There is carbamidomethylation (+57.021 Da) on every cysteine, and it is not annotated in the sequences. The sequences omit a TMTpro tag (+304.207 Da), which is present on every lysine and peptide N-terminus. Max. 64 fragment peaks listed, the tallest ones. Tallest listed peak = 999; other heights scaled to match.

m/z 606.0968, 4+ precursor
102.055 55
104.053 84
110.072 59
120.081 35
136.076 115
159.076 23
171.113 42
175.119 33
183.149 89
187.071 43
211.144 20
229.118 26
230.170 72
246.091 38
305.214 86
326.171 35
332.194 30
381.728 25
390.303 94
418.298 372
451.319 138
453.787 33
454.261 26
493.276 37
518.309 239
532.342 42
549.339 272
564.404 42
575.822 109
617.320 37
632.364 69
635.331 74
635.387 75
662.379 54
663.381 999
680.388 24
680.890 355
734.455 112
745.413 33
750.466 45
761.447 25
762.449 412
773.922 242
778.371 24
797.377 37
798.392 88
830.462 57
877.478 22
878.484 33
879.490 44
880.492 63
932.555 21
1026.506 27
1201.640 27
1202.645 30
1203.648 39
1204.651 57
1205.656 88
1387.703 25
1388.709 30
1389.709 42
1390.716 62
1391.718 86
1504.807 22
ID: IMNVLGEPIDERGEIK (99%)
Chemical formula: C94[13C]14H183N23[15N]4O32S
Calculated monoisotopic mass: 2420.3594 Da
Cleavages seen: 14 of 15
Residues whose order the peaks leave open: G13-E14
Annotated peaks: 102.055 [imm E] | 104.053 [imm M] | 159.076 [internal-GE-CO] | 171.113 [internal-LG] | 183.149 [internal-PI-CO] | 187.071 [internal-GE] | 211.144 [internal-PI] | 229.118 [internal-ID] | 246.091 [internal-MN] | 305.214 [intact tag] | 326.171 [internal-PID] | 390.303 [a1] | 418.298 [b1] | 451.319 [y1] | 453.787 [y5++] | 454.261 [y9+++] | 518.309 [y6++] | 549.339 [b2] | 564.404 [y2] | 575.822 [y7++] | 632.364 [y8++] | 635.387 [a3] | 663.381 [b3] | 680.890 [y9++] | 734.455 [a4] | 745.413 [y10++] | 750.466 [y4] | 762.449 [b4] | 773.922 [y11++] | 830.462 [y12++] | 932.555 [b6]

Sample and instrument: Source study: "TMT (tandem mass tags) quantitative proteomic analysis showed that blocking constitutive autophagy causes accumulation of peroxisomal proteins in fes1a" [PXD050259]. This sample is of Arabidopsis thaliana origin. The sample: material: seedlings; medium: MS solid medium. Cleaved with trypsin. Instrument: Q Exactive HF, HCD.